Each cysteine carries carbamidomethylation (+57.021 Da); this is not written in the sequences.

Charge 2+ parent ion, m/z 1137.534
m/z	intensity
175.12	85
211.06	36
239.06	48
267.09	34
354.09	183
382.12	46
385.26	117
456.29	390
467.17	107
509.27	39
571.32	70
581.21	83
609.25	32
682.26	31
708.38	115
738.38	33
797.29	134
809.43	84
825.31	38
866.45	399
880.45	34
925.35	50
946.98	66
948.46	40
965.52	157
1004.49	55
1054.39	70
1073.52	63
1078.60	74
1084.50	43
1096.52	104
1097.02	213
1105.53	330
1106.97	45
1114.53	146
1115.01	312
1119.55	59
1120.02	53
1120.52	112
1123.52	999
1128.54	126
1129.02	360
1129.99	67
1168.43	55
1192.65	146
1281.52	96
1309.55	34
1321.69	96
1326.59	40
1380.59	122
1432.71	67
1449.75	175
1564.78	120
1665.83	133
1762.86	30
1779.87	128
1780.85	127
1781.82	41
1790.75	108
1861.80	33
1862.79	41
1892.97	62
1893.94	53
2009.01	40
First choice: M[Oxidation]HD[Dehydrated]LNTDQENLVGTHDAPIR (0.55)
Explained peaks: 866.45: y8, 456.29: y4, 1129.02: prec-NH3++, 1449.75: y13, 965.52: y9, 1192.65: y11, 1665.83: y15, 1779.87: y16, 1128.54: prec-H2O++, 1564.78: y14, 385.26: y3, 708.38: y6, 1321.69: y12, 175.12: y1, 809.43: y7, 1078.60: y10, 571.32: y5, 1432.71: y13-NH3, 946.98: y17++, 1892.97: y17, 382.12: b3, 825.31: b7, 1309.55: b11, 267.09: b2-H2O, 609.25: b5, 1762.86: y16-NH3

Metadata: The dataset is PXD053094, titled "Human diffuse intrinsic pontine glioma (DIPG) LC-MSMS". organism=Homo sapiens. The sample: material: anti-Flag immunoprecipitate from whole-cell lysate; extract: Flag affinity pull-down, SDS-PAGE gel bands. The digestion used trypsin. Instrument: Q Exactive HF; fragmentation: HCD.